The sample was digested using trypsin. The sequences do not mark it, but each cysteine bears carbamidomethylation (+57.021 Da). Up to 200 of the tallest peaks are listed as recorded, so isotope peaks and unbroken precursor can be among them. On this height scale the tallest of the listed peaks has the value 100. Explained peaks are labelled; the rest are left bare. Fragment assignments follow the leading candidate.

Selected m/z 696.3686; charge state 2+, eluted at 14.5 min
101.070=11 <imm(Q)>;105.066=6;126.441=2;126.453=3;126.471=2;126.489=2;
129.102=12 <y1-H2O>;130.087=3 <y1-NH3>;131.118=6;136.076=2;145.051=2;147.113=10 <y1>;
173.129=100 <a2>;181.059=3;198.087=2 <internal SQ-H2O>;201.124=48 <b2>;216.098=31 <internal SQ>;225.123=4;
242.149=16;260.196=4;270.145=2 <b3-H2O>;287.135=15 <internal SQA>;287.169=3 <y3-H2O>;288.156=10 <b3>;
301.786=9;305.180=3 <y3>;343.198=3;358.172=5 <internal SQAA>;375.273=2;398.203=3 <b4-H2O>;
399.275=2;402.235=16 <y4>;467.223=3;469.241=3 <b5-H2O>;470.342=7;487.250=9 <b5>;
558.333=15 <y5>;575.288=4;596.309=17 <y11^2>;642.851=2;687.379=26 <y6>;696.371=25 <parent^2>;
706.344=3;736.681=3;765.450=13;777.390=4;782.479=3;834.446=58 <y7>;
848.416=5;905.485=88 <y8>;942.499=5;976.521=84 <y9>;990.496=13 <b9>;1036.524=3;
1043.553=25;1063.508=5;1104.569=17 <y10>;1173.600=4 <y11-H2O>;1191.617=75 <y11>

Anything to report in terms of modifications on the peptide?
None.

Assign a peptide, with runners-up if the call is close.
TVSQAAFERPGTK [very high]